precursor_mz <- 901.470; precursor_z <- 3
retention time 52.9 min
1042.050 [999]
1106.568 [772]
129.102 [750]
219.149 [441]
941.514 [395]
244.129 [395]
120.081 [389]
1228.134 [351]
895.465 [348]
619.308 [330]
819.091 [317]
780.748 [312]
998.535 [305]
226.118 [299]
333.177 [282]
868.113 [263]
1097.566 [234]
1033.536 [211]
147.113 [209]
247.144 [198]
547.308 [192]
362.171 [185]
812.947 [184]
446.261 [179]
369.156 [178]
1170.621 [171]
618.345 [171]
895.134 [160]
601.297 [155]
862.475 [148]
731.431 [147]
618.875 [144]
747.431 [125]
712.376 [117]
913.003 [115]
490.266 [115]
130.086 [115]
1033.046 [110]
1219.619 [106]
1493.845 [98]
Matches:
1) VFDKESNGTVMGAELRHVLATLGEK as its M+1 isotope: 0.99
Mods: none; Formula: C117H193N33O38S; Intensity explained: 94%; Bonds covered: 18 of 24; Taxon: Homo sapiens; Measured neutral mass: 2701.388 Da (M+1 peak)
Assignments: 1042.050 -> y20++, 1106.568 -> y21++, 129.102 -> y1-H2O+, 219.149 -> a2+, 941.514 -> y18++, 244.129 -> DK internal, 120.081 -> immonium F, 1228.134 -> y23++, 895.465 -> p-NH3+++, 619.308 -> b5+, 819.091 -> y23+++, 780.748 -> y22+++, 998.535 -> y19++, 333.177 -> y3+, 868.113 -> y24+++, 1097.566 -> y21-H2O++, 1033.536 -> b19-H2O++, 147.113 -> y1+, 247.144 -> b2+, 547.308 -> y5+, 362.171 -> b3+, 812.947 -> y15++, 446.261 -> y4+, 1170.621 -> y22++, 618.345 -> y6+, 895.134 -> p-H2O+++, 601.297 -> b5-H2O+, 862.475 -> y16++, 731.431 -> y7+, 618.875 -> y11++, 747.431 -> y14++, 913.003 -> y17++, 490.266 -> b4+, 130.086 -> y1-NH3+, 1033.046 -> y20-H2O++, 1219.619 -> y23-NH3++, 1493.845 -> y14+

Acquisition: This sample is of Homo sapiens origin. Conditions of this sample: material: right atrium biopsy; clinical group: mitral valve regurgitation; fraction: 5. Protease used: trypsin. Instrument: Q Exactive, HCD.